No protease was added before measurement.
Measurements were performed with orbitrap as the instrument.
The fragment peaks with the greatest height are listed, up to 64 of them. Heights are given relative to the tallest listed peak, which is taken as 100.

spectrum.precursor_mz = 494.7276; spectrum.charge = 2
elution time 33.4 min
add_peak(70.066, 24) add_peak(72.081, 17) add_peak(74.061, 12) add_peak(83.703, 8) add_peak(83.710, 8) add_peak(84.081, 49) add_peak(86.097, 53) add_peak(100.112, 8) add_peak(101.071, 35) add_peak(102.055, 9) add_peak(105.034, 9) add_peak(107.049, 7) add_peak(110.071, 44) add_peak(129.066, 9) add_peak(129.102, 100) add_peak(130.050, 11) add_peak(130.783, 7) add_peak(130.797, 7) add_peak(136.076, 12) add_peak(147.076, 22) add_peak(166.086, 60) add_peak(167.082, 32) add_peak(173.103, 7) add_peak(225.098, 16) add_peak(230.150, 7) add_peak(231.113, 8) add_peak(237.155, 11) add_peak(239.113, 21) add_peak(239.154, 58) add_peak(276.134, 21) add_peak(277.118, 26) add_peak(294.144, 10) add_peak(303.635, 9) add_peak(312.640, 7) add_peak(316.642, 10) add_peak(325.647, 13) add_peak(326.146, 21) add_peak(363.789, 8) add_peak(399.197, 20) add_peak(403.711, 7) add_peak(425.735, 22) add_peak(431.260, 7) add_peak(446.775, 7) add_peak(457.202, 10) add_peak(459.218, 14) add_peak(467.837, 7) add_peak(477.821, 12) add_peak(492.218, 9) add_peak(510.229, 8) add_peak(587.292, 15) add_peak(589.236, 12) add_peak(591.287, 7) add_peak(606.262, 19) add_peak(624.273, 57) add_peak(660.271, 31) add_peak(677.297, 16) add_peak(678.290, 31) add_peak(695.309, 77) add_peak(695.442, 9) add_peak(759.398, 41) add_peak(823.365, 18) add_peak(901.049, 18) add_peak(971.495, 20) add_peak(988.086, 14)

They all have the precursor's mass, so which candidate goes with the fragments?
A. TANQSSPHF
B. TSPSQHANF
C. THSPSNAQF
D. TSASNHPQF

Final answer: C, THSPSNAQF. Matched b and y ions stand at 2 for A, 2 for B, 9 for C and 4 for D.

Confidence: 0.99
Annotated peaks: 70.07 is imm P; 74.06 is a1; 101.07 is imm Q; 110.07 is imm H; 166.09 is y1; 239.11 is b2; 276.13 is y2-H2O; 277.12 is y2-NH3; 294.14 is y2; 303.64 is b6-H2O++; 312.64 is b6++; 326.15 is b3; 492.22 is b5-H2O; 510.23 is b5; 606.26 is b6-H2O; 624.27 is b6; 677.30 is b7-H2O; 695.31 is b7; 823.37 is b8